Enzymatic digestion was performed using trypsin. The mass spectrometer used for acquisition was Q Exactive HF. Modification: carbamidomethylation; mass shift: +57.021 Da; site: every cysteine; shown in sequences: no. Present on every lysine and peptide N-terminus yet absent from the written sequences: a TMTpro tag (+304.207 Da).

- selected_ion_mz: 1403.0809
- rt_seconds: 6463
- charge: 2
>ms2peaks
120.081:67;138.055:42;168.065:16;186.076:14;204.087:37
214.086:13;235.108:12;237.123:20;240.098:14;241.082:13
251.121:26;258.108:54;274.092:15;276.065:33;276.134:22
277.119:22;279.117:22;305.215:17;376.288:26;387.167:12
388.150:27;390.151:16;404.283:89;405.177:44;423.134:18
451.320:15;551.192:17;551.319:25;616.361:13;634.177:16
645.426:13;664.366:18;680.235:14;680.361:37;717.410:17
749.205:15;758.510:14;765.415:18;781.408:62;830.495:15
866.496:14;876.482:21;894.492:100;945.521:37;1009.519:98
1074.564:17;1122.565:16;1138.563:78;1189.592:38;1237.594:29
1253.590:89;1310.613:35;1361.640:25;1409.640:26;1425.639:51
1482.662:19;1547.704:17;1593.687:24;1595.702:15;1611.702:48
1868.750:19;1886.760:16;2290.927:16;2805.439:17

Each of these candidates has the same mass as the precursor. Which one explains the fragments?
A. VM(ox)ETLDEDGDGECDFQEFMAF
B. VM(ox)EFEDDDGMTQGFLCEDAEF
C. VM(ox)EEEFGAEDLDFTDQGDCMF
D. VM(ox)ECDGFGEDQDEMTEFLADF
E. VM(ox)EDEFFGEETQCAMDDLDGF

A.

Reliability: very high, 99%
Peak assignments: 894.492 -> b5, 1009.519 -> b6, 1253.590 -> b8, 404.283 -> b1, 1138.563 -> b7, 120.081 -> Imm-F, 781.408 -> b4, 258.108 -> int QE, 1425.639 -> b10, 1611.702 -> b12, 405.177 -> int FQE, 1189.592 -> b8-64, 945.521 -> b6-64, 680.361 -> b3, 1310.613 -> b9, 276.065 -> int CD, 376.288 -> a1, 251.121 -> int FM-28, 1361.640 -> b10-64, 551.319 -> b2, 1593.687 -> b12-18, 277.119 -> int EF, 276.134 -> int FQ, 279.117 -> int FM, 876.482 -> b5-18, 237.123 -> y2, 1868.750 -> b14-18, 1482.662 -> b11, 423.134 -> int CDF, 305.215 -> whole tag, 1074.564 -> b7-64, 551.192 -> int CDFQ, 717.410 -> b4-64, 1547.704 -> b12-64, 2290.927 -> b17, 1886.760 -> b14, 830.495 -> b5-64, 866.496 -> a5, 240.098 -> int QE-18, 616.361 -> b3-64, 387.167 -> int FQE-18